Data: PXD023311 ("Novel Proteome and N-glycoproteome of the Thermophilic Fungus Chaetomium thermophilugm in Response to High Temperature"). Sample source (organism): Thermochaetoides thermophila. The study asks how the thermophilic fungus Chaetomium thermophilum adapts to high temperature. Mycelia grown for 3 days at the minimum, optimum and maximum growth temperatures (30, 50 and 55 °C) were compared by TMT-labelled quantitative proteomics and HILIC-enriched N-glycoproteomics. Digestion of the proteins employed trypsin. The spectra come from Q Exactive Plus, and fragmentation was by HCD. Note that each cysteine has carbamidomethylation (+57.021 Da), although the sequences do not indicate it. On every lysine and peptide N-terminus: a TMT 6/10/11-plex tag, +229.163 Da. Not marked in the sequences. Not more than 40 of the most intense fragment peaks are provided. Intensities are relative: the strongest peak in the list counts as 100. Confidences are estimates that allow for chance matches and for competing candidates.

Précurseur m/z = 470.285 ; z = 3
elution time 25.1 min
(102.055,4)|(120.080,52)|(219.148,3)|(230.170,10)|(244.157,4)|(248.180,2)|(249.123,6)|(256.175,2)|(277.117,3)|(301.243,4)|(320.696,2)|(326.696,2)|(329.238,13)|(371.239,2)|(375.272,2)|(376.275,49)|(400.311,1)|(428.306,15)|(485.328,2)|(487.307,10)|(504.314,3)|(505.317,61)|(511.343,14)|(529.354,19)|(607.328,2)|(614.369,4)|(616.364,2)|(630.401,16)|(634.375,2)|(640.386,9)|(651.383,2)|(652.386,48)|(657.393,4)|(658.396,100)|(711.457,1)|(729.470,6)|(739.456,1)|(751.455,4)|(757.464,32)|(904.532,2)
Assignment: VVTEVFEK (prob. 0.99)
Calculated mass: 1407.8379 Da; Cleavages seen: 7 of 7; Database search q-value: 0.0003; Source protein: 3-isopropylmalate dehydrogenase (CTHT_0023800, G0S522); Residues: 993-1000; Neutral mass: 1407.833 Da; Order not fixed by the main ion series: none
Marked peaks: b4 (658.40), y2 (505.32), imm F (120.08), y1 (376.28), y3 (652.39), b5 (757.46), b3 (529.35), a4 (630.40), b2 (428.31), b3-18 (511.34), b1 (329.24), intact tag (230.17), y2-18 (487.31), b4-18 (640.39), a5 (729.47), internal-FE-28 (249.12), a1 (301.24), y4 (751.46), imm E (102.06), y2-18^2+ (244.16), internal-FE (277.12), y3^2+ (326.70), b6 (904.53), y3-18 (634.38), b5-18 (739.46), a2 (400.31)